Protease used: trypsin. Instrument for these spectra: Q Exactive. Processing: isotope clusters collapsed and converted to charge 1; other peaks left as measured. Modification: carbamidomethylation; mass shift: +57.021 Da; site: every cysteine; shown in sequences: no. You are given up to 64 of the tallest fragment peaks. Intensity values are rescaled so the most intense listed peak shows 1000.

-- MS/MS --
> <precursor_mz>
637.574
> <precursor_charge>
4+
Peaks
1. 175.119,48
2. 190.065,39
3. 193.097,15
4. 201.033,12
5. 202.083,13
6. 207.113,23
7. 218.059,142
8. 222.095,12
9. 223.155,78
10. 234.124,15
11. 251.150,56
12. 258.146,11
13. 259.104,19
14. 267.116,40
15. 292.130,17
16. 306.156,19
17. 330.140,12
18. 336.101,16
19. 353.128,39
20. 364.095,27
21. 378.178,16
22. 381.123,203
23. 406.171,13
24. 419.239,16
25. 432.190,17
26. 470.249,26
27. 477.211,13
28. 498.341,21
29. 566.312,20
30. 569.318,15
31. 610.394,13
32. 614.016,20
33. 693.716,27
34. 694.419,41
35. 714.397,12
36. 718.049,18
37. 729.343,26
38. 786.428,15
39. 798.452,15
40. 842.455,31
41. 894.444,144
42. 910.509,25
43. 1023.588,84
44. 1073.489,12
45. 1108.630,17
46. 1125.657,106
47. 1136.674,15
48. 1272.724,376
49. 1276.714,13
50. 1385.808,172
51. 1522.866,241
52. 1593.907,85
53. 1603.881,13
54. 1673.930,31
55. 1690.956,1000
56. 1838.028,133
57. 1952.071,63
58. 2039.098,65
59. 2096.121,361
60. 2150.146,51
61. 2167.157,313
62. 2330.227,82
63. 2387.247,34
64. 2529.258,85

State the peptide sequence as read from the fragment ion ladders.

Since the precursor at m/z 637.574 has charge 4+, its neutral mass is 2546.267 Da.

y ladder as read from the C-terminus, with water plus a proton (19.018) as the base:
y1 175.119: +156.101 = R
y 498.341: +323.222 = a gap that this step does not resolve
y 1125.657: +627.316 = a gap that this step does not resolve
y 1272.724: +147.067 = F
y 1385.808: +113.084 = L/I
y 1522.866: +137.058 = H
y 1593.907: +71.041 = A
y 1690.956: +97.049 = P
y 1838.028: +147.072 = F
y 1952.071: +114.043 = N
y 2039.098: +87.027 = S
y 2096.121: +57.023 = G
y 2167.157: +71.036 = A
y 2330.227: +163.070 = Y
y 2387.247: +57.020 = G
Mass difference, last y ion to MH+: 160.03 = C(+57.02)

b ladder, starting at 1.007 for a proton, read from the N-terminus:
b2 218.059: +217.052 = a gap that fits C(+57.02) + G (order open)
b3 381.123: +163.064 = Y

Reading, N- to C-terminus: CGYAGSNFPAHLF{627.316}{323.222}R (unresolved stretches are given as masses). Read L as L or I.

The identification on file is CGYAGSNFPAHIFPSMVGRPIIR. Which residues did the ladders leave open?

627.316: PSMVGR, 627.316 by calculation
323.222: PII, 323.221 by calculation
Peptide mass: 2546.267 Da (calculated).

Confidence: 0.99
Ions assigned:
| m/z | ion |
|---|---|
| 175.119 | y1 |
| 190.065 | a2 |
| 202.083 | internal SN |
| 218.059 | b2 |
| 223.155 | internal HI-CO |
| 251.150 | internal HI |
| 259.104 | internal GSN |
| 292.130 | internal GYA |
| 306.156 | internal PAH |
| 330.140 | internal AGSN |
| 353.128 | a3 |
| 381.123 | b3 |
| 406.171 | internal GSNF |
| 419.239 | internal PAHI |
| 498.341 | y4 |
| 566.312 | internal PAHIF |
| 910.509 | y16-H2O 2+ |
| 1108.630 | y10-NH3 |
| 1125.657 | y10 |
| 1272.724 | y11 |
| 1385.808 | y12 |
| 1522.866 | y13 |
| 1593.907 | y14 |
| 1673.930 | y15-NH3 |
| 1690.956 | y15 |
| 1838.028 | y16 |
| 1952.071 | y17 |
| 2039.098 | y18 |
| 2096.121 | y19 |
| 2150.146 | y20-NH3 |
| 2167.157 | y20 |
| 2330.227 | y21 |
| 2387.247 | y22 |